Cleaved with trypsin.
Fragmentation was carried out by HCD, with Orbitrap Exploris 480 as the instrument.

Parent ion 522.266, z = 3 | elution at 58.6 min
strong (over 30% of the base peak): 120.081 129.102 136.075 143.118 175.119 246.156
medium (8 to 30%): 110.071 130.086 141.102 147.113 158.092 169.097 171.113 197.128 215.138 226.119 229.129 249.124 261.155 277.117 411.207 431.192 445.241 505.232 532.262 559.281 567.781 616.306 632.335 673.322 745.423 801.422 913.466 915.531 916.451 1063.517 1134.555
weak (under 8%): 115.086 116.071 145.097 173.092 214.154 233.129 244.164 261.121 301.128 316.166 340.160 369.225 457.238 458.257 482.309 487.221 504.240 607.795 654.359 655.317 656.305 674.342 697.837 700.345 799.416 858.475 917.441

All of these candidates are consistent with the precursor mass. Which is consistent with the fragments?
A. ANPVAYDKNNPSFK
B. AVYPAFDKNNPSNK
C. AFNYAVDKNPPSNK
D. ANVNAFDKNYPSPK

AVYPAFDKNNPSNK, listed as B. The matched b and y ions number 2 for A, 14 for B, 3 for C and 2 for D.

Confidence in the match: 0.90
Peaks accounted for:
y1: 147.11
y2: 261.16
y4: 445.24
y5: 559.28
y6: 673.32
y7: 801.42
y8: 916.45
y9: 1063.52
y9^2+: 532.26
y10: 1134.56
y10^2+: 567.78
y11^2+: 616.31
y11^3+: 411.21
y12^2+: 697.84
b2: 171.11
y1-H2O: 129.10
y1-NH3: 130.09
y6-H2O: 655.32
y6-NH3: 656.31
y11-NH3^2+: 607.80
b3-H2O: 316.17
a2: 143.12
internal-PA-CO: 141.10
internal-PA: 169.10
internal-YP-CO: 233.13
internal-YP: 261.12
internal-PAFD: 431.19
immonium F: 120.08
immonium Y: 136.08